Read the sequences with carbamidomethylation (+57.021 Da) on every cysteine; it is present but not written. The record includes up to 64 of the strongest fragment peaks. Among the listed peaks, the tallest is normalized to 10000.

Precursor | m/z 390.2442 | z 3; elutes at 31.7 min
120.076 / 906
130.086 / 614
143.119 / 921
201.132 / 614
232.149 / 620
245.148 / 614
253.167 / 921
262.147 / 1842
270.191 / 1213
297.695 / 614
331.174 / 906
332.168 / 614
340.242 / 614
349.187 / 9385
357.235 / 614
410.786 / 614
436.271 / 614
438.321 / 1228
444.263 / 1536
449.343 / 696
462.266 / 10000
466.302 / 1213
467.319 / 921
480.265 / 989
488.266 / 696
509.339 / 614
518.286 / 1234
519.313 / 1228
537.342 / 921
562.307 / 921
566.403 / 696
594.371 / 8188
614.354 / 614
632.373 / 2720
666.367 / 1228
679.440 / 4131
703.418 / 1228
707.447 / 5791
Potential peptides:
1) LRPVAGLLSSR [secure]
Formula: C51H93N17O14 | Mass error: +1.7 ppm | Matched intensity: 68% | Bonds covered: 7 of 10 | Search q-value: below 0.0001 | Precursor neutral mass: 1167.711 Da
Ion assignments: 253.167 is b2-NH3, 262.147 is y2, 270.191 is b2, 297.695 is b6(2+), 331.174 is y3-H2O, 349.187 is y3, 444.263 is y4-H2O, 462.266 is y4, 519.313 is y10-H2O(2+), 537.342 is b5, 594.371 is b6, 614.354 is y6-H2O, 632.373 is y6, 703.418 is y7, 707.447 is b7

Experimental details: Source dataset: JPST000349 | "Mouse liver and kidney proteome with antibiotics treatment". The sample was sourced from Mus musculus. Peptides were generated by digestion with trypsin. Spectra from TripleTOF 5600.